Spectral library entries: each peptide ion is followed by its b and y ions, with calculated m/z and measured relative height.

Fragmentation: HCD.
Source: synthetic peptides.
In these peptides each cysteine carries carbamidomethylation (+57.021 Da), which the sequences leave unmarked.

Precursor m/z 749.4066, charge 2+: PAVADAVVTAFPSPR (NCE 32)
[
m/z 169.0972 intensidad 999 <b2>
m/z 175.1190 intensidad 121 <y1>
m/z 268.1656 intensidad 588 <b3>
m/z 272.1717 intensidad 119 <y2>
m/z 339.2027 intensidad 254 <b4>
m/z 359.2037 intensidad 38 <y3>
m/z 454.2296 intensidad 332 <b5>
m/z 456.2565 intensidad 303 <y4>
m/z 525.2667 intensidad 279 <b6>
m/z 603.3250 intensidad 230 <y5>
m/z 624.3351 intensidad 198 <b7>
m/z 674.3621 intensidad 164 <y6>
m/z 723.4036 intensidad 43 <b8>
m/z 775.4097 intensidad 492 <y7>
m/z 874.4781 intensidad 746 <y8>
m/z 973.5466 intensidad 321 <y9>
m/z 1044.5836 intensidad 306 <y10>
m/z 1159.6106 intensidad 259 <y11>
m/z 1230.6477 intensidad 372 <y12>
m/z 1329.7162 intensidad 169 <y13>
m/z 1400.7533 intensidad 44 <y14>
]

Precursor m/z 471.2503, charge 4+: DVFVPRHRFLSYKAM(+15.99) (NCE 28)
[
m/z 166.0532 intensidad 24 <y1>
m/z 215.1026 intensidad 40 <b2>
m/z 237.0903 intensidad 10 <y2>
m/z 362.1711 intensidad 2 <b3>
m/z 365.1853 intensidad 1 <y3>
m/z 442.2363 intensidad 1 <y10^3+>
m/z 452.2508 intensidad 6 <b11^3+>
m/z 474.5872 intensidad 44 <y11^3+>
m/z 507.6100 intensidad 69 <y12^3+>
m/z 516.2708 intensidad 1 <y8^2+>
m/z 528.2487 intensidad 1 <y4>
m/z 556.6328 intensidad 999 <y13^3+>
m/z 584.8002 intensidad 4 <y9^2+>
m/z 589.6556 intensidad 18 <y14^3+>
m/z 615.2807 intensidad 1 <y5>
m/z 711.3771 intensidad 6 <y11^2+>
m/z 875.4332 intensidad 1 <y7>
]

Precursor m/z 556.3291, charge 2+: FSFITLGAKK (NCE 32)
[
m/z 147.1128 intensidad 86 <y1>
m/z 235.1077 intensidad 401 <b2>
m/z 275.2078 intensidad 120 <y2>
m/z 309.2027 intensidad 9 <y6^2+>
m/z 346.2449 intensidad 43 <y3>
m/z 365.7447 intensidad 28 <y7^2+>
m/z 382.1761 intensidad 131 <b3>
m/z 403.2664 intensidad 275 <y4>
m/z 439.2789 intensidad 213 <y8^2+>
m/z 482.7949 intensidad 191 <y9^2+>
m/z 495.2602 intensidad 26 <b4>
m/z 516.3504 intensidad 229 <y5>
m/z 596.3079 intensidad 20 <b5>
m/z 617.3981 intensidad 999 <y6>
m/z 730.4822 intensidad 639 <y7>
m/z 877.5505 intensidad 657 <y8>
m/z 964.5826 intensidad 406 <y9>
]

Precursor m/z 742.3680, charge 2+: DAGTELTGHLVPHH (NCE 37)
[
m/z 156.0768 intensidad 999 <y1>
m/z 187.0713 intensidad 163 <b2>
m/z 244.0928 intensidad 128 <b3>
m/z 293.1357 intensidad 106 <y2>
m/z 345.1405 intensidad 75 <b4>
m/z 390.1884 intensidad 576 <y3>
m/z 449.2381 intensidad 24 <y8^2+>
m/z 474.1831 intensidad 40 <b5>
m/z 489.2568 intensidad 59 <y4>
m/z 505.7802 intensidad 14 <y9^2+>
m/z 587.2672 intensidad 20 <b6>
m/z 602.3409 intensidad 34 <y5>
m/z 688.3148 intensidad 14 <b7>
m/z 739.3998 intensidad 39 <y6>
m/z 745.3363 intensidad 30 <b8>
m/z 796.4213 intensidad 49 <y7>
m/z 882.3952 intensidad 130 <b9>
m/z 897.4689 intensidad 69 <y8>
m/z 995.4792 intensidad 104 <b10>
m/z 1010.5530 intensidad 45 <y9>
m/z 1094.5476 intensidad 72 <b11>
m/z 1139.5956 intensidad 25 <y10>
]

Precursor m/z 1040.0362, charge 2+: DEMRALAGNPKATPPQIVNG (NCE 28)
[
m/z 190.0822 intensidad 56 <y2>
m/z 716.3396 intensidad 92 <b6>
m/z 724.3988 intensidad 999 <y7>
m/z 787.3767 intensidad 84 <b7>
m/z 825.4465 intensidad 170 <y8>
m/z 839.4225 intensidad 151 <b16^2+>
m/z 895.9645 intensidad 379 <b17^2+>
m/z 896.4836 intensidad 202 <y9>
m/z 918.0015 intensidad 196 <y18^2+>
m/z 945.4987 intensidad 353 <b18^2+>
m/z 958.4411 intensidad 294 <b9>
m/z 982.5228 intensidad 243 <y19^2+>
m/z 1002.5202 intensidad 204 <b19^2+>
m/z 1183.5889 intensidad 149 <b11>
m/z 1254.6260 intensidad 144 <b12>
m/z 1355.6736 intensidad 287 <b13>
]

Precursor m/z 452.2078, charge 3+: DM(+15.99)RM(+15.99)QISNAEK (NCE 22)
[
m/z 147.1128 intensidad 34 <y1>
m/z 210.0890 intensidad 11 <b3^2+>
m/z 231.1214 intensidad 3 <y4^2+>
m/z 263.0696 intensidad 40 <b2>
m/z 274.6374 intensidad 21 <y5^2+>
m/z 276.1554 intensidad 16 <y2>
m/z 283.6067 intensidad 59 <b4^2+>
m/z 331.1794 intensidad 26 <y6^2+>
m/z 347.1925 intensidad 29 <y3>
m/z 347.6360 intensidad 289 <b5^2+>
m/z 404.1780 intensidad 166 <b6^2+>
m/z 447.6940 intensidad 48 <b7^2+>
m/z 461.2354 intensidad 103 <y4>
m/z 468.7264 intensidad 21 <y8^2+>
m/z 504.7155 intensidad 9 <b8^2+>
m/z 540.2341 intensidad 33 <b9^2+>
m/z 546.7770 intensidad 264 <y9^2+>
m/z 548.2675 intensidad 999 <y5>
m/z 566.2061 intensidad 36 <b4>
m/z 604.7554 intensidad 10 <b10^2+>
m/z 620.2947 intensidad 23 <y10^2+>
m/z 661.3515 intensidad 156 <y6>
m/z 694.2647 intensidad 146 <b5>
m/z 789.4101 intensidad 26 <y7>
m/z 807.3488 intensidad 12 <b6>
m/z 894.3808 intensidad 2 <b7>
]

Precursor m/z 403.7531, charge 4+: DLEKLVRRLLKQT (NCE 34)
[
m/z 120.0655 intensidad 912 <y1>
m/z 229.1183 intensidad 291 <b2>
m/z 248.1241 intensidad 46 <y2>
m/z 337.5417 intensidad 10 <b8^3+>
m/z 338.5575 intensidad 8 <y8^3+>
m/z 358.1609 intensidad 15 <b3>
m/z 376.2521 intensidad 50 <y9^3+>
m/z 379.7478 intensidad 49 <y6^2+>
m/z 418.9505 intensidad 330 <y10^3+>
m/z 455.6294 intensidad 162 <b11^3+>
m/z 457.7983 intensidad 7 <y7^2+>
m/z 461.9647 intensidad 999 <y11^3+>
m/z 498.3156 intensidad 128 <b12^3+>
m/z 499.6594 intensidad 175 <y12^3+>
m/z 505.8089 intensidad 7 <b8^2+>
m/z 507.3326 intensidad 19 <y8^2+>
m/z 563.8746 intensidad 99 <y9^2+>
m/z 627.9221 intensidad 113 <y10^2+>
m/z 682.9404 intensidad 149 <b11^2+>
m/z 692.4434 intensidad 103 <y11^2+>
]

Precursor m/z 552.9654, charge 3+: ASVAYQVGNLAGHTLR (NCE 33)
[
m/z 159.0764 intensidad 283 <b2>
m/z 175.1190 intensidad 194 <y1>
m/z 258.1448 intensidad 422 <b3>
m/z 329.1819 intensidad 223 <b4>
m/z 384.2298 intensidad 96 <y7^2+>
m/z 389.2507 intensidad 125 <y3>
m/z 441.2512 intensidad 63 <y8^2+>
m/z 469.7620 intensidad 279 <y9^2+>
m/z 519.2961 intensidad 381 <y10^2+>
m/z 526.3096 intensidad 119 <y4>
m/z 583.3254 intensidad 896 <y11^2+>
m/z 583.3311 intensidad 896 <y5>
m/z 654.3682 intensidad 579 <y6>
m/z 664.8571 intensidad 369 <y12^2+>
m/z 700.3757 intensidad 422 <y13^2+>
m/z 767.4523 intensidad 181 <y7>
m/z 881.4952 intensidad 136 <y8>
m/z 938.5167 intensidad 999 <y9>
m/z 1037.5851 intensidad 573 <y10>
]